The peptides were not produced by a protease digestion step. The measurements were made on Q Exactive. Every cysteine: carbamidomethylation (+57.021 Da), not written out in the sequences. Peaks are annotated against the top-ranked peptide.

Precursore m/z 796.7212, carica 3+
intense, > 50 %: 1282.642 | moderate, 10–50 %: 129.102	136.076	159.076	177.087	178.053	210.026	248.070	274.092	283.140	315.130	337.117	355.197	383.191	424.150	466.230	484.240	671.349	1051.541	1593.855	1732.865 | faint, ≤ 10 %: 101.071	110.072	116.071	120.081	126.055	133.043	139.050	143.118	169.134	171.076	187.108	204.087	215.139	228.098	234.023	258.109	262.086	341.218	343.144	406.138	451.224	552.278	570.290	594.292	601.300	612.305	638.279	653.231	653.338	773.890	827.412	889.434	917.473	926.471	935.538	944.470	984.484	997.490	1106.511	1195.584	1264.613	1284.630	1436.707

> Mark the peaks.
y2 +TG (177.087) | y3 +C (337.117) | y4 +S (424.150) | y6 +TI (638.279) | y11 (1106.511) | b4 (383.191) | b5 +T (484.240) | b6 +Q (612.305) | b10 (1051.541) | b12 +SG (1195.584) | b13 +S (1282.642) | b15 +PG (1436.707) | b19(2+) (926.471) | y2-H2O (159.076) | y4-H2O (406.138) | b5-H2O (466.230) | b6-H2O (594.292) | b13-H2O (1264.613) | b16-H2O(2+) (773.890) | b18-H2O (1732.865) | b19-H2O(2+) (917.473) | a2 (171.076) | a4 (355.197) | internal SV (187.108) | internal LT (215.139) | internal SC (248.070) | internal CT (262.086) | internal PGQ (283.140) | internal PGQSVT (570.290) | Q immonium (101.071) | C(cam) immonium (133.043)

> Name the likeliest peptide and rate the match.
  (-17.03)-QSALTQPRSVSGSPGQSVTISCTG, probability 0.99